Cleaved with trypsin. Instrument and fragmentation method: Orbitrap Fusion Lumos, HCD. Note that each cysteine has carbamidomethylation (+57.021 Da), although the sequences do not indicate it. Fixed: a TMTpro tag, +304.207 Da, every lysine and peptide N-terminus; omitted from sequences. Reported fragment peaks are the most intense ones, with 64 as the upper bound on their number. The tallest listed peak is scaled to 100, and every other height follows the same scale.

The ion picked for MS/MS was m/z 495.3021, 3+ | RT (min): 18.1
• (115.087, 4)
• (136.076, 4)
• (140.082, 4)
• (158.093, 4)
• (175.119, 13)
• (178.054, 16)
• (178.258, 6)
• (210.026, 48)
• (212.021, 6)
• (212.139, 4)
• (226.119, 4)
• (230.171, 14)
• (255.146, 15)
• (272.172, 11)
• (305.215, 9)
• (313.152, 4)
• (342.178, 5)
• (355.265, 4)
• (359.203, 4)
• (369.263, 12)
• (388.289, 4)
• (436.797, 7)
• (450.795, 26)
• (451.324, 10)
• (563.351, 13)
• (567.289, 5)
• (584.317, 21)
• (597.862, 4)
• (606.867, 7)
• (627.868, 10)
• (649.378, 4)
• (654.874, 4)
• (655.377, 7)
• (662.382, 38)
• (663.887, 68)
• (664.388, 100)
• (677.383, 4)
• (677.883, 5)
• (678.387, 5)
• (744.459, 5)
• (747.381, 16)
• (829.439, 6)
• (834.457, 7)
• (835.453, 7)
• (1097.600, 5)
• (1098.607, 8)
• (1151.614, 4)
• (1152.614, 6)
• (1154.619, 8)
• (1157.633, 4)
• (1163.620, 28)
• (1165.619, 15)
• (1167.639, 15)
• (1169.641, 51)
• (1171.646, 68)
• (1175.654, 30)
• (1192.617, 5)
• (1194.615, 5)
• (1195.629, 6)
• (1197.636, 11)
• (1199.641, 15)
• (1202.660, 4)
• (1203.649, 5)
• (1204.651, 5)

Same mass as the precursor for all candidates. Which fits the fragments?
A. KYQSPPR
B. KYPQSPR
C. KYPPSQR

Candidate B. A count of matched b and y ions gives 7 for A, 9 for B and 5 for C.

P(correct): 0.99
Identified fragments:
m/z 175.119: y_1
m/z 272.172: y_2
m/z 359.203: y_3
m/z 584.317: y_5
m/z 747.381: y_6
m/z 369.263: b_1++
m/z 450.795: b_2++
m/z 563.351: b_4++
m/z 606.867: b_5++
m/z 158.093: y_1-NH3
m/z 255.146: y_2-NH3
m/z 342.178: y_3-NH3
m/z 567.289: y_5-NH3
m/z 597.862: b_5-H2O++
m/z 136.076: Imm-Y
m/z 305.215: intact tag